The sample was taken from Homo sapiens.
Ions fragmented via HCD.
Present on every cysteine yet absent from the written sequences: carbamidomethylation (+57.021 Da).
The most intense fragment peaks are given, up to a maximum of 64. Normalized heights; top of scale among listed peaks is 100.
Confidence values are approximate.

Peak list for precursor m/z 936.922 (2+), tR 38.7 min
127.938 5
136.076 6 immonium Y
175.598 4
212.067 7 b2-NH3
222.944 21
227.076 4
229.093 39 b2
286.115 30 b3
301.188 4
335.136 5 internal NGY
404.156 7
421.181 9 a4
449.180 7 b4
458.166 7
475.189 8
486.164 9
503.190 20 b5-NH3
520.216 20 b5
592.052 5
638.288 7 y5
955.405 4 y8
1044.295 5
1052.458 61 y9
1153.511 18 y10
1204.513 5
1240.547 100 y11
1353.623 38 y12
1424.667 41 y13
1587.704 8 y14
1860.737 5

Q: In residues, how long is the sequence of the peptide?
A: A total of 17 residues.

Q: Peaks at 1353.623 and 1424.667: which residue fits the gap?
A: Difference 71.044, in line with alanine (A) (residue mass 71.037).

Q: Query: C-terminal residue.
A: That is aspartate (D).

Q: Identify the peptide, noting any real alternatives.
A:
#1 NNGYAISTPTSEQYRGD	99%

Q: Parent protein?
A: 2-oxoisovalerate dehydrogenase subunit alpha, mitochondrial (BCKDHA, P12694), residues 266 to 282.

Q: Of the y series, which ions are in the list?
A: y5, y8, y9, y10, y11, y12, y13 and y14.

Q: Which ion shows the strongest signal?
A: The ion y11 gives the peak at m/z 1240.547; it corresponds to the last 11 residues (STPTSEQYRGD), charge 1+.